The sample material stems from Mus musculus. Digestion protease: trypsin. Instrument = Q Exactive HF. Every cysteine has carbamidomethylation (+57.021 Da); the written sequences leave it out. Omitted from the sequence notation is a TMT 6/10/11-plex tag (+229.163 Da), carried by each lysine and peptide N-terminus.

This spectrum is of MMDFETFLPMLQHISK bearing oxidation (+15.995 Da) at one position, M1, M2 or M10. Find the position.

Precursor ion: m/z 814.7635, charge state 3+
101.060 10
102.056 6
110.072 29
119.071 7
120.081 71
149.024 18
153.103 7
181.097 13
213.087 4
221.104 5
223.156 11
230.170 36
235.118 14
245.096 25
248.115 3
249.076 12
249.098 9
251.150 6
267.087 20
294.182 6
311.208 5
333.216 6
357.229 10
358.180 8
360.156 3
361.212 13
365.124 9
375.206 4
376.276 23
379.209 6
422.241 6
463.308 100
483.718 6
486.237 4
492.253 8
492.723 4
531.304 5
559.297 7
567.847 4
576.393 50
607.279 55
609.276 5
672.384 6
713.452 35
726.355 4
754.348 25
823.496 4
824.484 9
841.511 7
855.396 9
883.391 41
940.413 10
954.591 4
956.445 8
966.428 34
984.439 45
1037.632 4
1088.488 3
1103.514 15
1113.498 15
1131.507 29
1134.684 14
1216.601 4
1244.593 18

What is seen for b3 at 607.279, b5 at 883.391 and b6 at 984.439 fits M10 and does not fit M2. Putting the modification on M10 matches b3 at 607.279, b5 at 883.391 and b6 at 984.439; putting it on M1 does not. The location is M10: MMDFETFLPM[Oxidation]LQHISK.

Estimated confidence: 0.99
Assigned peaks: {"102.056": "immonium E", "110.072": "immonium H", "120.081": "immonium F", "223.156": "y2-H2O^2", "230.170": "cleaved tag", "245.096": "internal PM[Oxidation]", "251.150": "internal HI", "333.216": "a1", "357.229": "y4^2", "358.180": "internal LPM[Oxidation]", "361.212": "b1", "376.276": "y1", "379.209": "internal LQH", "463.308": "y2", "486.237": "internal PM[Oxidation]LQ", "492.253": "b2", "576.393": "y3", "607.279": "b3", "713.452": "y4", "726.355": "a4", "754.348": "b4", "823.496": "y5-H2O", "824.484": "y5-NH3", "841.511": "y5", "855.396": "a5", "883.391": "b5", "954.591": "y6", "956.445": "a6", "966.428": "b6-H2O", "984.439": "b6", "1037.632": "y7-CH4SO", "1103.514": "a7", "1113.498": "b7-H2O", "1131.507": "b7", "1134.684": "y8-CH4SO", "1216.601": "a8", "1244.593": "b8"}